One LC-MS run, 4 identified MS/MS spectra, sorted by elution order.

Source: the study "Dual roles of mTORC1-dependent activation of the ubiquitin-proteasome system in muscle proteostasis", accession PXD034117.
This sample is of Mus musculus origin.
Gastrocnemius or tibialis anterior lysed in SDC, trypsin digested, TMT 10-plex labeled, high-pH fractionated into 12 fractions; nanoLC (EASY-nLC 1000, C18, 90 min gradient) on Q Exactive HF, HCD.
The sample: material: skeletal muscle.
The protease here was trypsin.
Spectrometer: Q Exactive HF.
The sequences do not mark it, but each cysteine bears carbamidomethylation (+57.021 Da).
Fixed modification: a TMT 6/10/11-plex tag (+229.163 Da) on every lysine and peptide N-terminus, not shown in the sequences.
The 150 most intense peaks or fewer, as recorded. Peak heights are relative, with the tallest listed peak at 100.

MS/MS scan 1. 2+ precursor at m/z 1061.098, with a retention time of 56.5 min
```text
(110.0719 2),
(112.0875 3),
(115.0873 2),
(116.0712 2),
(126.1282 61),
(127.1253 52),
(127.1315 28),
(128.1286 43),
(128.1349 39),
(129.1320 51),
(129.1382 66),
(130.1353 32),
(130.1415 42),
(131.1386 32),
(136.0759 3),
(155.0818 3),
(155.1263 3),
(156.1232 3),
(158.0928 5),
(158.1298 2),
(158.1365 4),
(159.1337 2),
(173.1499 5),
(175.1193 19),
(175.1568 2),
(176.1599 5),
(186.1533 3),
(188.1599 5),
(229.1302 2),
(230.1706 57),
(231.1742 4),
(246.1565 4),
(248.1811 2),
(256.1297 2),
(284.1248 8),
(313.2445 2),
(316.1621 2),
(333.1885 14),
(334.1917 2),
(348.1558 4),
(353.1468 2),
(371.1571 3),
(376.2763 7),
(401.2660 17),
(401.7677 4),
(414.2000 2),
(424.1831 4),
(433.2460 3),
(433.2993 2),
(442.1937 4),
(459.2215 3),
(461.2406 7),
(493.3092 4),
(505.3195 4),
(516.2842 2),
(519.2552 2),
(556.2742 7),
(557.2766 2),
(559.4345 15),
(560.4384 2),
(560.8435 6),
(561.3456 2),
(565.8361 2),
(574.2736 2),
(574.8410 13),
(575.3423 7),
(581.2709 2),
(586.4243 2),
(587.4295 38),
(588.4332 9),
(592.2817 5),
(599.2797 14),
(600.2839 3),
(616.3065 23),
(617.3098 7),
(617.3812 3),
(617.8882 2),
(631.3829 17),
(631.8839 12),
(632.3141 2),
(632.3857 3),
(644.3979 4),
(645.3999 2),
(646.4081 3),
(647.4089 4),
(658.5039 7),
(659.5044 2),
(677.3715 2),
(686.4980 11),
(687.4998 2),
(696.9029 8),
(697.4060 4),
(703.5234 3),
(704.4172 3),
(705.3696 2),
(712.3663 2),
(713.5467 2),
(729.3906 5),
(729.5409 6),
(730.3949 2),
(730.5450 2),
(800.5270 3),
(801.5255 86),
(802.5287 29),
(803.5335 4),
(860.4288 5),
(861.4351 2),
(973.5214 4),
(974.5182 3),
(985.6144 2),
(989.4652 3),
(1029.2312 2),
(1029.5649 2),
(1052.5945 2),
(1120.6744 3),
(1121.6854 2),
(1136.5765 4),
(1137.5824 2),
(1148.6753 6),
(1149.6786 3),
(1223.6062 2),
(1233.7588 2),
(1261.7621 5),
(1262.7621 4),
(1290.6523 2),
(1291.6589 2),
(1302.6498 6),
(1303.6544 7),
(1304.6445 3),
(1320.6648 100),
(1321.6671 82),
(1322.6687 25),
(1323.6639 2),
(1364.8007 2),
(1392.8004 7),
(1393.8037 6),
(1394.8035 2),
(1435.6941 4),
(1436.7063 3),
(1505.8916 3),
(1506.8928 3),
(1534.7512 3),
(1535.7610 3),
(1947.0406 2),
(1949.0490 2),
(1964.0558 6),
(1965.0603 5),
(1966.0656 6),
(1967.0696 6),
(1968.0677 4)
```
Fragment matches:
1320.6648,y12
801.5255,b3
1321.6671,y12 13C
129.1382,reporter
126.1282,reporter
230.1706,tag ion
127.1253,reporter
129.1320,reporter
128.1286,reporter
130.1415,reporter
128.1349,reporter
587.4295,b1
130.1353,reporter
131.1386,reporter
802.5287,b3 13C
127.1315,reporter
1322.6687,y12 13C2
616.3065,y6
175.1193,y1
631.3829,b7++
559.4345,a1
333.1885,y3
599.2797,y6-NH3
631.8839,b7++ 13C
686.4980,b2
588.4332,b1 13C
284.1248,internal PGE
696.9029,b8++
658.5039,a2
1303.6544,y12-H2O 13C
1392.8004,b8
461.2406,internal PSYL
617.3098,y6 13C
1393.8037,b8 13C
1148.6753,b6
1302.6498,y12-H2O
729.3906,y7
592.2817,internal PSYLM
1261.7621,b7
860.4288,y8
158.0928,y1-NH3
348.1558,internal PSY
697.4060,b8++ 13C
246.1565,y2
231.1742,tag ion 13C
803.5335,b3 13C2
973.5214,y9
1262.7621,b7 13C
442.1937,internal PGESA
1435.6941,y13
1136.5765,y10
155.0818,internal PG
632.3857,b7++ 13C2
600.2839,y6-NH3 13C
1535.7610,y14 13C
1505.8916,b9
371.1571,internal PGES
136.0759,immonium Y
1534.7512,y14
1149.6786,b6 13C
1436.7063,y13 13C
1506.8928,b9 13C
1120.6744,a6
974.5182,y9 13C
112.0875,immonium R-NH3
861.4351,y8 13C
985.6144,b5
659.5044,a2 13C
687.4998,b2 13C
1233.7588,a7
712.3663,y7-NH3
1323.6639,y12 13C3
560.4384,a1 13C
705.3696,internal PSYLML
519.2552,y5
1364.8007,a8
1121.6854,a6 13C
334.1917,y3 13C
1223.6062,y11
730.3949,y7 13C
1394.8035,b8 13C2
316.1621,y3-NH3
1137.5824,y10 13C
229.1302,y2-NH3
Proposed peptides:
1. KVDPSYLMLPGESAR [99%]

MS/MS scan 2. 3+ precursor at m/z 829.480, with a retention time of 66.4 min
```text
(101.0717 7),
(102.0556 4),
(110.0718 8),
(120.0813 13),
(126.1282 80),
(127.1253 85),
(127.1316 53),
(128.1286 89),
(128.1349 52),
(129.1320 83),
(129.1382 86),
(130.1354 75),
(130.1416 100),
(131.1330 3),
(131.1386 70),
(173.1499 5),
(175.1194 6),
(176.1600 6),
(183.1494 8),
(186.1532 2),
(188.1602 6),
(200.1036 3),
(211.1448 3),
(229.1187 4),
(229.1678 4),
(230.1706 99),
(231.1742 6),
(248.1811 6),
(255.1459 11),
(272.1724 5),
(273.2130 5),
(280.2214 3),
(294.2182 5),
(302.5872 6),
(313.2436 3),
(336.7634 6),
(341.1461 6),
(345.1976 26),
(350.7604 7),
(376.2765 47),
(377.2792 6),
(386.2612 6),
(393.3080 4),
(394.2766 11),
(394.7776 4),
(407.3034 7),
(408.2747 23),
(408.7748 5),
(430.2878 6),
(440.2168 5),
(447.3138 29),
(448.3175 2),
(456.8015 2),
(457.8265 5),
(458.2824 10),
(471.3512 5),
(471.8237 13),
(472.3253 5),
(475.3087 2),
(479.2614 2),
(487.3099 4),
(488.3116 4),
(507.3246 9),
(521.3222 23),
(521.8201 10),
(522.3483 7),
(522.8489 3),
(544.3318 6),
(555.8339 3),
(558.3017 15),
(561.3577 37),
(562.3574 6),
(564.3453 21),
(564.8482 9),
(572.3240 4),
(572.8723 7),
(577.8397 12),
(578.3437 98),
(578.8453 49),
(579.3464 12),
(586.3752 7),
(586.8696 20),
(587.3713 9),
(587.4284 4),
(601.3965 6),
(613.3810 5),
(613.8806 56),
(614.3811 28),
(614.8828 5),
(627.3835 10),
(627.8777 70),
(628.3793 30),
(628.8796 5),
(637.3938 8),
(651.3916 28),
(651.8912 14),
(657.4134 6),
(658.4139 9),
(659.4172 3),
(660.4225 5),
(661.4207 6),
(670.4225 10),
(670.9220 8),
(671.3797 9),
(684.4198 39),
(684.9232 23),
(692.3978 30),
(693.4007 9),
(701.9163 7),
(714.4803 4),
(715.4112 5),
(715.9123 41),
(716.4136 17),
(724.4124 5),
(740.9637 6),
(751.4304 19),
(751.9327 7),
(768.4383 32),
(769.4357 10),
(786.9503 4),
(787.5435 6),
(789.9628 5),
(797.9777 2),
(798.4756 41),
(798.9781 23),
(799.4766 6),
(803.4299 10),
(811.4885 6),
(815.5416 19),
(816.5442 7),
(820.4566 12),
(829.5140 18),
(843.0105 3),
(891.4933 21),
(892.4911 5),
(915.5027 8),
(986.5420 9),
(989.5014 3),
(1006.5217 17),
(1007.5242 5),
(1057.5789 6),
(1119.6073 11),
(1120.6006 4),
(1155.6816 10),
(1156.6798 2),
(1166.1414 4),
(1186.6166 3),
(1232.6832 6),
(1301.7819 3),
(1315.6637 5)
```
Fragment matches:
130.1416,reporter
230.1706,tag ion
578.3437,b6++
128.1286,reporter
129.1382,reporter
127.1253,reporter
129.1320,reporter
126.1282,reporter
130.1354,reporter
627.8777,b7++
131.1386,reporter
127.1316,reporter
128.1349,reporter
578.8453,b6++ 13C
376.2765,y1
798.4756,b10++
684.4198,b8++
561.3577,y3
692.3978,y4
628.3793,b7++ 13C
447.3138,y2
345.1976,b1
521.3222,b5++
684.9232,b8++ 13C
798.9781,b10++ 13C
408.2747,b3++
891.4933,y6
815.5416,b3
1006.5217,y7
579.3464,b6++ 13C2
820.4566,y5
1119.6073,y8
521.8201,b5++ 13C
1155.6816,b6
458.2824,b2
803.4299,y5-NH3
693.4007,y4 13C
101.0717,immonium Q
816.5442,b3 13C
740.9637,b9++
430.2878,a2
544.3318,y3-NH3
799.4766,b10++ 13C2
562.3574,y3 13C
787.5435,a3
231.1742,tag ion 13C
1232.6832,y9
341.1461,internal PEN
377.2792,y1 13C
628.8796,b7++ 13C2
1007.5242,y7 13C
408.7748,b3++ 13C
892.4911,y6 13C
471.3512,internal LK
789.9628,b10-NH3++
440.2168,internal PENV
102.0556,immonium E
229.1187,internal LD
989.5014,y7-NH3
131.1330,reporter
200.1036,internal AQ
448.3175,y2 13C
1156.6798,b6 13C
456.8015,b4++
Proposed peptides:
1. DLKPENVLLDAQMNAK [99%]

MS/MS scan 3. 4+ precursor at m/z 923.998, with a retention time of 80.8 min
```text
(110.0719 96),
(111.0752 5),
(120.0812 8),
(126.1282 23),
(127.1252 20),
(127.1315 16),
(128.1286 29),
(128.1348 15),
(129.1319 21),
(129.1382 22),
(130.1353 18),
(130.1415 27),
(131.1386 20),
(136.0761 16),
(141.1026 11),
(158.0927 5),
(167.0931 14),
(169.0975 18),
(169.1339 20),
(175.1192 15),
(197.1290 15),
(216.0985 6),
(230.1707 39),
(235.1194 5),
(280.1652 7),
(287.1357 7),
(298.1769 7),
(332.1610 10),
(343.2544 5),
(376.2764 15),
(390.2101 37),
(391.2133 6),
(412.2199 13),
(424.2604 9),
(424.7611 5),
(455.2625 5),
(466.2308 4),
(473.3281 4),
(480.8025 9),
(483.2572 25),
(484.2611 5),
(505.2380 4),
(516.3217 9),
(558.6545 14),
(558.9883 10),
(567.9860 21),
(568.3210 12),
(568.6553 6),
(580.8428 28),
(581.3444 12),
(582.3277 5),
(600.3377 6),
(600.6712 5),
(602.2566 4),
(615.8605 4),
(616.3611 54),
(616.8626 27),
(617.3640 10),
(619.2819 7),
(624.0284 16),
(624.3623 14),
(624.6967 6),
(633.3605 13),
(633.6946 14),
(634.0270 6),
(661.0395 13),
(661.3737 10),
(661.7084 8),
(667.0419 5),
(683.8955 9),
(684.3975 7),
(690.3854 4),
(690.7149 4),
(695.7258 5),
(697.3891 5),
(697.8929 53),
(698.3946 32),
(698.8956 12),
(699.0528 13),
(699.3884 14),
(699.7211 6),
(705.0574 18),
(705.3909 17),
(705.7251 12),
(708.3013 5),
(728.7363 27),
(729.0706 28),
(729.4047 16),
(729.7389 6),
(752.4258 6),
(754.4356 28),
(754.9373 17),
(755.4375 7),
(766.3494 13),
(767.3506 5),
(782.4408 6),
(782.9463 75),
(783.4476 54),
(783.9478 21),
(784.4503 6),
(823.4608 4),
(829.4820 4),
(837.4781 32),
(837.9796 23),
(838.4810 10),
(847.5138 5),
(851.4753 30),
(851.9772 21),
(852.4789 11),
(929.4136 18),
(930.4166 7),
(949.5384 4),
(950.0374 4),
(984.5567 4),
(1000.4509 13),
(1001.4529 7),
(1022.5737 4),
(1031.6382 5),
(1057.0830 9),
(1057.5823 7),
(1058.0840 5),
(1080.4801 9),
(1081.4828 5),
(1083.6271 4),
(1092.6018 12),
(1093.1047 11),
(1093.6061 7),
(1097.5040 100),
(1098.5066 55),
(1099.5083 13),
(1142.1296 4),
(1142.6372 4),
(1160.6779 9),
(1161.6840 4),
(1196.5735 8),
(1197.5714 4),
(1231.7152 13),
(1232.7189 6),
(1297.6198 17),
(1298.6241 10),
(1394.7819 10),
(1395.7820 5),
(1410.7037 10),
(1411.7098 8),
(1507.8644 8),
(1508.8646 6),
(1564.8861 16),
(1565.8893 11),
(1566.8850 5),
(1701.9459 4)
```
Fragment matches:
1097.5040,y9
110.0719,immonium H
782.9463,b10++
1098.5066,y9 13C
616.3611,b7++
783.4476,b10++ 13C
697.8929,b8++
230.1707,tag ion
390.2101,y3
698.3946,b8++ 13C
851.4753,b11++
128.1286,reporter
580.8428,b6++
729.0706,b16+++ 13C
754.4356,b9++
616.8626,b7++ 13C
130.1415,reporter
728.7363,b16+++
483.2572,internal PVTNA
126.1282,reporter
129.1382,reporter
851.9772,b11++ 13C
783.9478,b10++ 13C2
129.1319,reporter
567.9860,b11+++
127.1252,reporter
169.1339,internal PV-CO
131.1386,reporter
130.1353,reporter
169.0975,internal PA
705.0574,b15+++
929.4136,y7
1297.6198,y11
705.3909,b15+++ 13C
754.9373,b9++ 13C
127.1315,reporter
136.0761,immonium Y
1564.8861,b10
729.4047,b16+++ 13C2
175.1192,y1
128.1348,reporter
197.1290,internal PV
633.6946,b13+++ 13C
1099.5083,y9 13C2
633.3605,b13+++
766.3494,y6
1231.7152,b7
1000.4509,y8
412.2199,internal PVTN
568.3210,b11+++ 13C
698.8956,b8++ 13C2
705.7251,b15+++ 13C2
1092.6018,b16++
581.3444,b6++ 13C
852.4789,b11++ 13C2
1565.8893,b10 13C
141.1026,internal PA-CO
1093.1047,b16++ 13C
332.1610,internal PAY
1410.7037,y12
1298.6241,y11 13C
617.3640,b7++ 13C2
1394.7819,b8
516.3217,b5++
480.8025,b4++
424.2604,b3++
1160.6779,b6
1057.0830,b15++
1080.4801,y9-NH3
1411.7098,y12 13C
1507.8644,b9
1196.5735,y10
120.0812,immonium F
930.4166,y7 13C
755.4375,b9++ 13C2
619.2819,y5
280.1652,internal PVT-H2O
287.1357,internal TNA
1001.4529,y8 13C
1093.6061,b16++ 13C2
298.1769,internal PVT
1057.5823,b15++ 13C
784.4503,b10++ 13C3
216.0985,internal TN
634.0270,b13+++ 13C2
1508.8646,b9 13C
568.6553,b11+++ 13C2
600.3377,b12+++
391.2133,y3 13C
1232.7189,b7 13C
729.7389,b16+++ 13C3
235.1194,internal HP
847.5138,b3
1566.8850,b10 13C2
667.0419,b14+++
111.0752,immonium H 13C
600.6712,b12+++ 13C
1395.7820,b8 13C
1058.0840,b15++ 13C2
767.3506,y6 13C
1031.6382,b5
582.3277,internal PVTNAV
1081.4828,y9-NH3 13C
484.2611,internal PVTNA 13C
424.7611,b3++ 13C
708.3013,internal PAYFND
158.0927,y1-NH3
1197.5714,y10 13C
949.5384,b13++
1161.6840,b6 13C
1142.6372,b17++ 13C
505.2380,y4
602.2566,y5-NH3
950.0374,b13++ 13C
1701.9459,b11
1142.1296,b17++
Proposed peptides:
1. MKEIAEAYLGHPVTNAVITVPAYFNDSQR [99%]

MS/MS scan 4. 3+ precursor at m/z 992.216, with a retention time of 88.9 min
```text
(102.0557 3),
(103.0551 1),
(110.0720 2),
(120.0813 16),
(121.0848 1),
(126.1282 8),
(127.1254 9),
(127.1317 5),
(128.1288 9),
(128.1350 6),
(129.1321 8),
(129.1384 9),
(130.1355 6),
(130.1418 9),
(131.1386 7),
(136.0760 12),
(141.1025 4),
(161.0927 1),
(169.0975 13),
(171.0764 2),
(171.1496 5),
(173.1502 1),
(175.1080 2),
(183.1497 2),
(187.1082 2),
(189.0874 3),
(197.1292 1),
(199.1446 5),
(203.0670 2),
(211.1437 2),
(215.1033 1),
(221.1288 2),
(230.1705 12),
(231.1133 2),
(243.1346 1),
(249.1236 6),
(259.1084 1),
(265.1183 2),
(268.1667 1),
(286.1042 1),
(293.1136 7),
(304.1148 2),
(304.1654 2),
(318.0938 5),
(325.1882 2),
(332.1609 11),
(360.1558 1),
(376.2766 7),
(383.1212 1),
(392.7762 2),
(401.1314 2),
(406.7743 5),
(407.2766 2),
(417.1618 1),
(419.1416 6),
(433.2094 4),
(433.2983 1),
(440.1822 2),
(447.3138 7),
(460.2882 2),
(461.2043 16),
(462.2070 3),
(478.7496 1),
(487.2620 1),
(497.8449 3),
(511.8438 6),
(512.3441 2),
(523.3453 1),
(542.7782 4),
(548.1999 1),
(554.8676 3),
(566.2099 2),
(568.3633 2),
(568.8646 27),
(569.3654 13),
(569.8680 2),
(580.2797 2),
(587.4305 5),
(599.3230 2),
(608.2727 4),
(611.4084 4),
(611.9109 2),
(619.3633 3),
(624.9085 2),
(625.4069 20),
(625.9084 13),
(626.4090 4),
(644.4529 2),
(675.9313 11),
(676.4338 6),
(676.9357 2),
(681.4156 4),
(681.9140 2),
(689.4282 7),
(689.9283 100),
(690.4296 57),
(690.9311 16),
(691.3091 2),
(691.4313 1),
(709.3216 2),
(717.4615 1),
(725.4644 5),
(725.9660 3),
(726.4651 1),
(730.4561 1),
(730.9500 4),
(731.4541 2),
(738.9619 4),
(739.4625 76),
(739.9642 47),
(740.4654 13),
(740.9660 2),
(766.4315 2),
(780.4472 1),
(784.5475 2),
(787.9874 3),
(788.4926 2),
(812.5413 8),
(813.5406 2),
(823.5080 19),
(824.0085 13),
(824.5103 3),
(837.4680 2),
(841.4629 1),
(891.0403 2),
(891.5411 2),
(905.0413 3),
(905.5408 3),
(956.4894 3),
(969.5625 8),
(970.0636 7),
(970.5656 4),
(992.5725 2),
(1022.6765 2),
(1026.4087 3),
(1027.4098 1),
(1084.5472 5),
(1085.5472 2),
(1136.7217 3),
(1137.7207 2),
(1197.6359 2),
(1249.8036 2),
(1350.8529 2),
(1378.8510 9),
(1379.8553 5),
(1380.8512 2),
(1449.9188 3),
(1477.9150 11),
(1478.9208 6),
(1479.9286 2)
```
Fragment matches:
689.9283,b9++
739.4625,b10++
690.4296,b9++ 13C
739.9642,b10++ 13C
568.8646,b7++
625.4069,b8++
823.5080,b12++
120.0813,immonium F
690.9311,b9++ 13C2
461.2043,internal PAYE
824.0085,b12++ 13C
569.3654,b7++ 13C
740.4654,b10++ 13C2
625.9084,b8++ 13C
169.0975,internal PA
230.1705,tag ion
136.0760,immonium Y
332.1609,internal PAY
1477.9150,b10
129.1384,reporter
1378.8510,b9
127.1254,reporter
130.1418,reporter
128.1288,reporter
126.1282,reporter
812.5413,b4
969.5625,b14++
129.1321,reporter
293.1136,internal YE
131.1386,reporter
970.0636,b14++ 13C
1478.9208,b10 13C
128.1350,reporter
511.8438,b6++
419.1416,internal TSDD
249.1236,internal FT
130.1355,reporter
587.4305,b1
199.1446,internal VV
171.1496,internal VV-CO
1379.8553,b9 13C
318.0938,internal SDD
127.1317,reporter
406.7743,b4++
141.1025,internal PA-CO
730.9500,b10-NH3++
681.4156,b9-NH3++
608.2727,internal PAYEF
970.5656,b14++ 13C2
626.4090,b8++ 13C2
905.0413,b13++
824.5103,b12++ 13C2
787.9874,b11++
1449.9188,a10
462.2070,internal PAYE 13C
1136.7217,b7
102.0557,immonium E
189.0874,internal TS
905.5408,b13++ 13C
171.0764,internal TS-H2O
740.9660,b10++ 13C3
784.5475,a4
1022.6765,b6
211.1437,internal PL
788.4926,b11++ 13C
221.1288,internal FT-CO
681.9140,b9-NH3++ 13C
440.1822,internal YEF
1479.9286,b10 13C2
813.5406,b4 13C
1249.8036,b8
265.1183,internal YE-CO
175.1080,y2
187.1082,internal DV-CO
569.8680,b7++ 13C2
1137.7207,b7 13C
512.3441,b6++ 13C
183.1497,internal PL-CO
203.0670,internal SD
731.4541,b10-NH3++ 13C
644.4529,b2
231.1133,internal FT-H2O
1380.8512,b9 13C2
709.3216,internal PAYEFT
325.1882,internal PLN
304.1148,internal TSD
407.2766,b4++ 13C
1350.8529,a9
243.1346,internal LE
730.4561,b10-H2O++
161.0927,internal TS-CO
417.1618,internal SDDV
215.1033,internal DV
691.4313,b9++ 13C3
286.1042,internal TSD-H2O
197.1292,internal VP
268.1667,internal VPA
121.0848,immonium F 13C
Proposed peptides:
1. KGPAPLNLEVPAYEFTSDDVVVVG [99%]